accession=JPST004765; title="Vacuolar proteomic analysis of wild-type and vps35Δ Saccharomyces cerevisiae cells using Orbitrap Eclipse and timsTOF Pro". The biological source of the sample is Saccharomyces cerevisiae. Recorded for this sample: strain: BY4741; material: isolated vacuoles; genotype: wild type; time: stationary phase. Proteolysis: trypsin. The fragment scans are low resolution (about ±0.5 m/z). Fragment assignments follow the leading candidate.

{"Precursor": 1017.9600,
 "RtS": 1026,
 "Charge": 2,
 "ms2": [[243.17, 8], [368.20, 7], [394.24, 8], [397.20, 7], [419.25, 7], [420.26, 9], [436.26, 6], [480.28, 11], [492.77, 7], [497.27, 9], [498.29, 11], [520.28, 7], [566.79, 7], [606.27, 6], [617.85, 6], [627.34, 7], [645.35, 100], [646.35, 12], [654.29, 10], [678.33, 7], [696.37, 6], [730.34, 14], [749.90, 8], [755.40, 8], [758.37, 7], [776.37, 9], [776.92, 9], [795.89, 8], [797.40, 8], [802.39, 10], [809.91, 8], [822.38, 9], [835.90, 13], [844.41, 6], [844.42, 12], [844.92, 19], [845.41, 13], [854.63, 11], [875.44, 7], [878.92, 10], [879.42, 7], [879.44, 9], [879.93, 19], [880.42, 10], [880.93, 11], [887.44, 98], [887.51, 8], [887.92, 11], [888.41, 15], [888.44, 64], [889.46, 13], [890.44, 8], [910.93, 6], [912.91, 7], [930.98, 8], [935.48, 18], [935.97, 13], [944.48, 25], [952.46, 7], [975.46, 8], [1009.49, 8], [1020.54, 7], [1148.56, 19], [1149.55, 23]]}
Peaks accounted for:
y2-H2O	243.17
y4	419.25
b9 2+	492.77
b5	520.28
y6-H2O	627.34
y6	645.35
y6 isotope	646.35
y7-H2O	755.40
y13 2+	758.37
y15 2+	822.38
b15 2+	844.42
y16 2+	879.93
b8	887.44
b16 2+	887.92
y8	888.44
y8 isotope	889.46
b17 2+	944.48
y17-H2O 2+	952.46
y10	1148.56
ID: IYDAGHMVPYDQPEASLE
Est. probability: 99%
Formula: C90H131N21O31S | Error: +0.7 ppm | Bonds covered: 11 of 17 | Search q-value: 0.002 | Protein's organism: Saccharomyces cerevisiae | Measured neutral mass: 2033.905 Da | Termini: one end was not made by the enzyme | Stretches of unproven order: I1-Y2, A4-G5, H6-V8, D11-Q12, P13-E14